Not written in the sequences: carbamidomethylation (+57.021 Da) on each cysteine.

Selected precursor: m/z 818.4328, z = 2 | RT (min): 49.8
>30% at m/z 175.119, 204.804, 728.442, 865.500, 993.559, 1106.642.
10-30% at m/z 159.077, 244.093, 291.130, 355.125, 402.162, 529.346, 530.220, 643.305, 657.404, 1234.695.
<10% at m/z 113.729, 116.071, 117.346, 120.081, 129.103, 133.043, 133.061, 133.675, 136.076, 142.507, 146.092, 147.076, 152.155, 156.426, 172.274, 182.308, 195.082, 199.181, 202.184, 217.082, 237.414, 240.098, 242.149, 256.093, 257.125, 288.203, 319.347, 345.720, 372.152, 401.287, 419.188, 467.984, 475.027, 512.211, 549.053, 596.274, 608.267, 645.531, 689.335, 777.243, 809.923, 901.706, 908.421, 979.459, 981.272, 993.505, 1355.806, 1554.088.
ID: GTDQQIQHAQQLIR, 99%
Formula: C68H114N24O23
Cleavages seen: 11 of 13
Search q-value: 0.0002
Precursor neutral mass: 1634.851 Da
Order not shown by the fragments: G1-T2, D3-Q4
Peak assignments:
- 159.077: b2+
- 175.119: y1+
- 217.082: internal-TD
- 242.149: internal-QI
- 244.093: internal-DQ
- 256.093: b3-H2O+
- 257.125: internal-QQ
- 288.203: y2+
- 372.152: internal-DQQ
- 401.287: y3+
- 402.162: b4+
- 512.211: b5-H2O+
- 529.346: y4+
- 530.220: b5+
- 643.305: b6+
- 657.404: y5+
- 728.442: y6+
- 809.923: parent-NH3++
- 865.500: y7+
- 908.421: b8+
- 979.459: b9+
- 993.559: y8+
- 1106.642: y9+
- 1234.695: y10+

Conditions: The proteins had been digested by trypsin. The mass spectrometer used for acquisition was Q Exactive.